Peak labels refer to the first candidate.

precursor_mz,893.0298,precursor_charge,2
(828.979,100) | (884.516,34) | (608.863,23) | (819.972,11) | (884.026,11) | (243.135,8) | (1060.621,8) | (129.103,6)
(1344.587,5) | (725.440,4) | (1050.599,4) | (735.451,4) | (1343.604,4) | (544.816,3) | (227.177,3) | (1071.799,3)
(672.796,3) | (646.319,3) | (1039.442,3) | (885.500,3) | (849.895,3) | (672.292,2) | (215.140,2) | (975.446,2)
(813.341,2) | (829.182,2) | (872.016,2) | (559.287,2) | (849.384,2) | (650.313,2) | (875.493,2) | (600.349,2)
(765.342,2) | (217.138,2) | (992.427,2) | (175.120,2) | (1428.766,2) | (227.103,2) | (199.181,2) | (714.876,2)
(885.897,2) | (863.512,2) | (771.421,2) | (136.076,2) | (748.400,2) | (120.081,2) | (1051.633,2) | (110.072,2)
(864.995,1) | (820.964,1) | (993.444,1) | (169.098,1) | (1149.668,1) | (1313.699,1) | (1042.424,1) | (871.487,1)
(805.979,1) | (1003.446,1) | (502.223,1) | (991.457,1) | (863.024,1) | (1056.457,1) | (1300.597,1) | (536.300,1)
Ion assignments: 735.45 -> y6, 1060.62 -> y9 +PVE, 608.86 -> y10++ +R, 227.18 -> b2 +II, 725.44 -> b6, 1050.60 -> b9 +PVE, 1149.67 -> b10 +V, 819.97 -> b14++, 129.10 -> y1-H2O, 600.35 -> y10-NH3++, 1428.77 -> y12-NH3, 771.42 -> y13-NH3++, 199.18 -> a2, 884.03 -> p-H2O++, 884.52 -> p-NH3++, 136.08 -> immonium Y
Putative peptide: IIINDRPVEVYLGRK
How sure: good, 90%
Lower-ranked matches: none close
Modifications: none; Theoretical neutral mass: 1784.0309 Da; Bonds covered: 6 of 14; Neutral mass: 1784.045 Da; Stretches of unproven order: I3-D5, P7-E9, Y11-R14

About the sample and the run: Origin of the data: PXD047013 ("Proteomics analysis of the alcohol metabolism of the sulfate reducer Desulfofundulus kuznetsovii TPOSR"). Source species: Desulfofundulus sp. TPOSR. Recorded for this sample: strain: TPOSR (DSM 110707); genome: GCF_011393055.1; material: cells; treatment: lactate (20 mM) as electron donor; time: mid-exponential phase. Proteins were digested with trypsin. Run on Orbitrap Exploris 480, fragmented with HCD.